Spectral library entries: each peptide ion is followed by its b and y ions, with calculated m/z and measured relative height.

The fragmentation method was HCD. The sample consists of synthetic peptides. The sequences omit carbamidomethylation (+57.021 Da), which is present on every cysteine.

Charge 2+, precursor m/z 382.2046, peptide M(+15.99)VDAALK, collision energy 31
147.113 <999> y1
260.197 <310> y2
331.234 <170> y3
402.271 <250> y4
517.298 <819> y5
616.366 <180> y6

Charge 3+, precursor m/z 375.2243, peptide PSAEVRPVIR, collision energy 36
175.119 <999> y1
185.092 <70> b2
242.666 <80> y4++
256.129 <10> b3
288.203 <70> y2
320.674 <30> b6++
320.716 <40> y5++
370.250 <649> y6++
385.172 <20> b4
387.271 <50> y3
434.772 <40> y7++
470.290 <210> y8++
484.324 <889> y4
513.806 <869> y9++
640.341 <10> b6

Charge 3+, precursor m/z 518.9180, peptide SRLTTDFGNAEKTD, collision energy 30
134.045 <90> y1
235.092 <40> y2
244.140 <40> b2
282.137 <30> y5++
337.677 <50> b6++
339.159 <40> y6++
357.224 <20> b3
363.187 <200> y3
367.669 <20> y7++
411.211 <40> b7++
439.722 <30> b8++
441.204 <30> y8++
458.272 <110> b4
492.230 <210> y4
496.743 <20> b9++
532.262 <70> b10++
559.320 <80> b5
563.267 <240> y5
674.347 <999> b6
677.310 <160> y6
711.355 <20> b13++
734.332 <210> y7
821.415 <140> b7
878.437 <200> b8
881.400 <20> y8
992.480 <50> b9
1192.559 <20> b11

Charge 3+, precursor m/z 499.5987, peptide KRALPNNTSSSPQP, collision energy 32
116.071 <999> y1
244.129 <30> y2
341.182 <20> y3
397.735 <30> b7++
448.259 <80> b8++
469.325 <90> b4
491.775 <100> b9++
535.291 <90> b10++
578.807 <480> b11++
627.333 <80> b12++
691.363 <180> b13++
794.463 <40> b7
895.511 <20> b8
1156.607 <50> b11

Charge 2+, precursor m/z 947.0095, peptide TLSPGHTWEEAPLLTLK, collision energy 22
147.113 <30> y1
215.139 <20> b2
260.197 <50> y2
302.171 <40> b3
361.245 <90> y3
474.329 <30> y4
593.304 <100> b6
684.465 <80> y6
694.352 <80> b7
710.349 <30> b13++
719.390 <60> y12++
755.503 <60> y7
766.891 <30> b14++
796.428 <999> y14++
817.415 <50> b15++
839.944 <519> y15++
873.957 <10> b16++
880.431 <40> b8
884.545 <60> y8
1009.474 <40> b9
1013.588 <40> y9
1138.516 <40> b10
1199.667 <80> y10
1209.553 <70> b11
1300.715 <90> y11
1419.690 <10> b13
1532.774 <50> b14
1591.848 <30> y14
1633.822 <20> b15

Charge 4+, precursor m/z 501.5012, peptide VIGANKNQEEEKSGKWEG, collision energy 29
205.082 <10> y2
213.160 <80> b2
391.161 <20> y3
396.206 <20> y7++
460.727 <40> y8++
525.249 <10> y9++
554.929 <50> y14+++
576.278 <20> y5
578.608 <40> y15+++
589.770 <20> y10++
597.615 <999> y16+++
635.310 <200> y17+++
663.310 <70> y6
710.821 <50> y12++
774.868 <30> y13++
791.405 <30> y7
831.890 <30> y14++
895.919 <20> y16++
920.447 <10> y8
1049.490 <10> y9

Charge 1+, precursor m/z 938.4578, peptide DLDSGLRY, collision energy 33
229.118 <40> b2
338.182 <30> y2
344.145 <50> b3
431.177 <20> b4
488.199 <100> b5
508.288 <40> y4
595.320 <999> y5
601.283 <50> b6
710.347 <40> y6
757.384 <100> b7
823.431 <390> y7

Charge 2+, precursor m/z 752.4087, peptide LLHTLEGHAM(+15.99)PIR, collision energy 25
175.119 <83> y1
364.234 <333> b3
385.256 <143> y3
465.282 <155> b4
532.291 <59> y4
570.795 <59> y10++
578.366 <119> b5
603.328 <71> y5
639.325 <999> y11++
695.867 <131> y12++
707.409 <178> b6
740.387 <83> y6
764.430 <59> b7
797.409 <202> y7
901.489 <83> b8
926.451 <238> y8
972.526 <71> b9
1039.535 <155> y9
1119.562 <107> b10
1140.583 <309> y10
1277.642 <48> y11
1329.698 <59> b12